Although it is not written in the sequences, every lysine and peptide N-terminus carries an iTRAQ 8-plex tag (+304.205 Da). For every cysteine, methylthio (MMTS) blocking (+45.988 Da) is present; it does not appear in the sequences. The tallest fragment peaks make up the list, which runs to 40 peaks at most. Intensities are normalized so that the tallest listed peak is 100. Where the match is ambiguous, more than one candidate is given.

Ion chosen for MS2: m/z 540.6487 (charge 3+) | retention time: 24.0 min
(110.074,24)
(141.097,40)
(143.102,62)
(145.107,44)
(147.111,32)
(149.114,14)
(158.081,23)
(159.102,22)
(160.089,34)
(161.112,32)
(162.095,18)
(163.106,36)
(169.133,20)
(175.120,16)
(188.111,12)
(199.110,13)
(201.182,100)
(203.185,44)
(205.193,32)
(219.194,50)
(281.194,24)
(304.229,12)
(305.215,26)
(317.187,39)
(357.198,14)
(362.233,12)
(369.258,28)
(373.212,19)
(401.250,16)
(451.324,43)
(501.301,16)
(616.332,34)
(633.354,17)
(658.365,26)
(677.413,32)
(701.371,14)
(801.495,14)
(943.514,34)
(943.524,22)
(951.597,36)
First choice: GRDPVNPEK (prob. 90%)
Chemical formula: C56[13C]14H118N20[15N]2O21
Calculated monoisotopic mass: 1618.9252 Da
Precursor error: -0.6 ppm
Explained intensity: 20%
Protein: Multifunctional procollagen lysine hydroxylase and glycosyltransferase LH3 (PLOD3, O60568)
Location: 30-38
Neutral mass: 1618.924 Da
Residues the ladder does not order: R2-D3, P4-N6, P7-E8
Explained peaks: y1 +K = 451.324 | y3 +PE = 677.413 | b1 +G = 362.233 | b3 +RD = 633.354 | b3^2 = 317.187 | b6 +PVN = 943.524 | b2-NH3 = 501.301 | b3-NH3 = 616.332 | b4-NH3^2 = 357.198

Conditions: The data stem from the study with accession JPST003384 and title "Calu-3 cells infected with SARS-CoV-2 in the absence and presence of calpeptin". Species of origin: Homo sapiens. The sample: strain: Calu-3; material: cells. Proteins were digested with trypsin. The data come from TripleTOF 5600.